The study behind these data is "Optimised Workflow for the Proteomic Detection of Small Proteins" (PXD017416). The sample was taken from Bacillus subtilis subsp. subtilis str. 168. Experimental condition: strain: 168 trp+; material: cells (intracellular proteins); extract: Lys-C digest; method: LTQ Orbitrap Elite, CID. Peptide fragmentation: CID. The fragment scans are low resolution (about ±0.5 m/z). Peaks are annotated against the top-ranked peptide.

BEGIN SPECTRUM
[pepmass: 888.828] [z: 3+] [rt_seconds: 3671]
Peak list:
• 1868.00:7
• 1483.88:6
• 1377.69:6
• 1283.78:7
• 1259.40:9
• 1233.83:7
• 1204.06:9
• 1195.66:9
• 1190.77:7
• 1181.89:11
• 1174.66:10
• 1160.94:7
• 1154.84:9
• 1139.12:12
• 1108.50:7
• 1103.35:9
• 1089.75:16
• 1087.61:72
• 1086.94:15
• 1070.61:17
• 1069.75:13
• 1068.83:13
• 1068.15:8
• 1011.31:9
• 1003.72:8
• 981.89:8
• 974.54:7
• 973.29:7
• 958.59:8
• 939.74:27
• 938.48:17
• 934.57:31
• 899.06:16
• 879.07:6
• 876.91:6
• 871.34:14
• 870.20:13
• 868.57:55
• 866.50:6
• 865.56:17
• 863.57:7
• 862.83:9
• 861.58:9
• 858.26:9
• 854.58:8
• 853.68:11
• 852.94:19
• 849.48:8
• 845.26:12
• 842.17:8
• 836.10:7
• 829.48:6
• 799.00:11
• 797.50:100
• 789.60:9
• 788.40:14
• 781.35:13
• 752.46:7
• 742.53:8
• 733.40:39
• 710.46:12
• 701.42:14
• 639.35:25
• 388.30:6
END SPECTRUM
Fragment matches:
y3+ 388.30
y7+ 797.50
y8+ 868.57
y9+ 939.74
y10+ 1068.83
y11+ 1181.89
b8+ 861.58
b9+ 974.54
b10+ 1087.61
b12+ 1283.78
b14+ 1483.88
b14++ 742.53
b15++ 799.00
b16++ 863.57
b17++ 899.06
b18+ 1868.00
b18++ 934.57
b21++ 1089.75
b22++ 1139.12
b23++ 1195.66
b10-H2O+ 1069.75
b10-NH3+ 1070.61
b14-H2O++ 733.40
Peptide call: QVFAENGDLIPVTVIEAAPNVVLQK - 90%
Mods: none; Calculated monoisotopic mass: 2663.4534 Da; Matched intensity: 55%; Cleavages seen: 12 of 24; Organism: Bacillus subtilis; Peptide ends: one end was not made by the enzyme